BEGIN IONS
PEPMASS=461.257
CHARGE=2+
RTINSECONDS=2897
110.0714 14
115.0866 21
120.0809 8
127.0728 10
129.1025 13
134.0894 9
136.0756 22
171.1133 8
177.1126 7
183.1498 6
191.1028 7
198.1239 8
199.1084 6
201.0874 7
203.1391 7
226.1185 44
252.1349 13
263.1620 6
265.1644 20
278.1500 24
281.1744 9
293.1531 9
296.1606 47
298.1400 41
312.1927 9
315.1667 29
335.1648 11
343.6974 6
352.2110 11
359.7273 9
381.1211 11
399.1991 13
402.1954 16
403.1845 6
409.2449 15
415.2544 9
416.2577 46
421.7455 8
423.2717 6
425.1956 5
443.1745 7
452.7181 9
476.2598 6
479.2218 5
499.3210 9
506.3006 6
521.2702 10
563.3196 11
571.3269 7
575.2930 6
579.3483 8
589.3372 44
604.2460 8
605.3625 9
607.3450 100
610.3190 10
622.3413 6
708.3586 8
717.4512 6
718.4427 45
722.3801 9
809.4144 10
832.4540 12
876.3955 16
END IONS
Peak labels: [(607.3450, "b6+"), (296.1606, "int PPT"), (589.3372, "b6-H2O+"), (298.1400, "y3-NH3+"), (315.1667, "y3+"), (278.1500, "int PPT-H2O"), (409.2449, "b4+"), (832.4540, "b8+"), (521.2702, "int PPTPQ"), (610.3190, "y6+"), (312.1927, "b3+"), (171.1133, "a2+"), (579.3483, "a6+"), (201.0874, "y2-NH3+"), (199.1084, "b2+"), (506.3006, "b5+")]
Sequences that fit:
  TPIPPTPQA - 98%
Modified residues: none | Chemical formula: C42H68N10O13 | Monoisotopic mass: 920.4967 Da | From protein: Nestin (NES, P48681) | Location: 388-396 | Organism: Homo sapiens | Neutral mass: 920.499 Da | Residues whose order the peaks leave open: T1-P2, P7-Q8

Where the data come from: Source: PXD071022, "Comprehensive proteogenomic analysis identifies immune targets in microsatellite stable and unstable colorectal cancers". Species sampled: Homo sapiens. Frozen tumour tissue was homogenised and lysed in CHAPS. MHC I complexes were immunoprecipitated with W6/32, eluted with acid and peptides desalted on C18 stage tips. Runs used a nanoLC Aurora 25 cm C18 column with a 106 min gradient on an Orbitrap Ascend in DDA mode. Experimental condition: material: primary tumor tissue (colon); clinical group: colorectal adenocarcinoma; extract: HLA class I peptides (W6/32 immunoprecipitation). Data were acquired on peptides that had not been treated with a protease. Recorded on Orbitrap Ascend.